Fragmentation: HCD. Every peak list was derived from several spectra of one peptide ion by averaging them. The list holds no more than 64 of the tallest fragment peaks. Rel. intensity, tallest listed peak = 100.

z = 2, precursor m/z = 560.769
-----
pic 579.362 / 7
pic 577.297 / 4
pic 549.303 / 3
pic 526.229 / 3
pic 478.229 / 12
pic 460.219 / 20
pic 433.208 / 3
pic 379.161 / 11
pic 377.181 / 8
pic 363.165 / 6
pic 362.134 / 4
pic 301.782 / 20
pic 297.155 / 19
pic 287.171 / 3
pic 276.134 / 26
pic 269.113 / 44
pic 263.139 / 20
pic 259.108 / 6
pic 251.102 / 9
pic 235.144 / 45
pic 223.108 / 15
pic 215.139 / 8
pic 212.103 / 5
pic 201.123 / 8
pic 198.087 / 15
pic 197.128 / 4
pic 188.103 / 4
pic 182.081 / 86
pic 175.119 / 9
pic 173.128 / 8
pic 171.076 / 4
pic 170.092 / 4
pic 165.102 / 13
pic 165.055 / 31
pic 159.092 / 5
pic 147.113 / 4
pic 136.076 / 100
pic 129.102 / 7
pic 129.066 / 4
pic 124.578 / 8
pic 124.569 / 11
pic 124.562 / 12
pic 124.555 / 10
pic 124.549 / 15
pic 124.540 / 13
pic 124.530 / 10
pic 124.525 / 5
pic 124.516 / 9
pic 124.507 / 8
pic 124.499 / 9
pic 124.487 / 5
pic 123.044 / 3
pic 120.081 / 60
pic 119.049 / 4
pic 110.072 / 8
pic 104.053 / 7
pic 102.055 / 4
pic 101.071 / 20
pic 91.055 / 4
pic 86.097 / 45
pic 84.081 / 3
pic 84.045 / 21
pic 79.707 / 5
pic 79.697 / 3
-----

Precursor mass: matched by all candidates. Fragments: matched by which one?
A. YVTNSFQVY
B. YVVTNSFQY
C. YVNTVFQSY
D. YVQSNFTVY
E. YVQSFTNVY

Best fit: C
Matched b and y fragment ions: 3 for A, 3 for B, 6 for C, 3 for D and 3 for E.

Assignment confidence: confident, 99%
Peak identities:
84.05: Imm-Q-17
101.07: Imm-Q
120.08: Imm-F
136.08: Imm-Y
173.13: internal TV-28
182.08: y_1
201.12: internal TV
235.14: a_2
251.10: y_2-18
263.14: b_2
269.11: y_2
276.13: internal FQ
363.17: internal FQS
377.18: b_3
379.16: y_3-18
460.22: b_4-18
478.23: b_4
526.23: y_4-18
549.30: a_5
577.30: b_5